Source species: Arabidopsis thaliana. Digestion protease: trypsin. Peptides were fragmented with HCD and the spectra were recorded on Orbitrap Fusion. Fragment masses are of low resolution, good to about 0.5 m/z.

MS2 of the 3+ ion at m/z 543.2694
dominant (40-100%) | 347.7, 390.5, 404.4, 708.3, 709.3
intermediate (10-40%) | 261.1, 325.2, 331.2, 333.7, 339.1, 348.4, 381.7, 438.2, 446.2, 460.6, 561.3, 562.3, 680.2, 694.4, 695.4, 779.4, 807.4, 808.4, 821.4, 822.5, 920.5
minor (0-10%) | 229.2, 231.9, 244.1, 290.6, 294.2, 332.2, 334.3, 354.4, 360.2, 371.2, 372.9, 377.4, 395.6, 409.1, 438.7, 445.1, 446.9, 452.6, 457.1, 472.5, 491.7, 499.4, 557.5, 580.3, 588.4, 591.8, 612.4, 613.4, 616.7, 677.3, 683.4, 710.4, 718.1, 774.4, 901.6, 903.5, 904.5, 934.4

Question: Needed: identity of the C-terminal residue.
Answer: R, that is, arginine.

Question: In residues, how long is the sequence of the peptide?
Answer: The peptide is 14 residues long.

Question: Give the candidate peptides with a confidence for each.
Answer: DRHNGNLLFDDVGR [99%]

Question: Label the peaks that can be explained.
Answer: b7++ (404.4), y6 (708.3), b6++ (347.7), y5 (561.3), y7 (821.4), b6 (694.4), b7 (807.4), y7 13C (822.5), y4 (446.2), y3 (331.2), b8 (920.5), b6 13C (695.4), b7 13C (808.4), b5 (580.3), y8 (934.4), b5++ (290.6), a2 (244.1), b8-NH3 (903.5), b6-NH3 (677.3), b10++ (591.8), b3 (409.1)

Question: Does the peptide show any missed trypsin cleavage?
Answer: After R2; 1 in total.

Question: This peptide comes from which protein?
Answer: Phosphatidylinositol 4-kinase alpha 1 (PI4KA1, Q9SXA1), residues 1879 to 1892; the same sequence is also encoded elsewhere (other genes: 8).